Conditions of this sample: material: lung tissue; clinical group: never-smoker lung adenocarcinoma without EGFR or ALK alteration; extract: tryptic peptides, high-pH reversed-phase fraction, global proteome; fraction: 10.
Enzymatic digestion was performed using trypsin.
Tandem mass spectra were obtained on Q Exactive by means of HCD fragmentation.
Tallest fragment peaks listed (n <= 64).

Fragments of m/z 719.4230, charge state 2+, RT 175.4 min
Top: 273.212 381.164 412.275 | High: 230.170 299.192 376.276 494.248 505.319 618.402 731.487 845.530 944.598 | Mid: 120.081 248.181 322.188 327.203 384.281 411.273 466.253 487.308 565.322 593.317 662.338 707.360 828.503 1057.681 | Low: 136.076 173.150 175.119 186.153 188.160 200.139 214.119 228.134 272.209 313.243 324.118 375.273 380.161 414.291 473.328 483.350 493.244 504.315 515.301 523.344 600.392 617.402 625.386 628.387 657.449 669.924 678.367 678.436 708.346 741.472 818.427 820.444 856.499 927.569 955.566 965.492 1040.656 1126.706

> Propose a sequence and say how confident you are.
#1 (+229.16)-C(+47.98)LVNLIEK(+229.16) [strong]

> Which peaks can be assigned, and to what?
200.139 [internal-NL-CO] | 214.119 [internal-VN] | 228.134 [internal-NL] | 230.170 [cleaved tag] | 327.203 [internal-LVN] | 376.276 [y1] | 381.164 [b1] | 466.253 [a2] | 487.308 [y2-H2O] | 494.248 [b2] | 505.319 [y2] | 565.322 [a3] | 593.317 [b3] | 600.392 [y3-H2O] | 618.402 [y3] | 707.360 [b4] | 731.487 [y4] | 820.444 [b5] | 828.503 [y5-NH3] | 845.530 [y5] | 927.569 [y6-NH3] | 944.598 [y6] | 1040.656 [y7-NH3] | 1057.681 [y7]

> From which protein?
Complement factor B (CFB, P00751), residues 292 to 299.

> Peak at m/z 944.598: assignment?
m/z 944.598: y6, the last 6 residues (VNLIEK), charge 1+.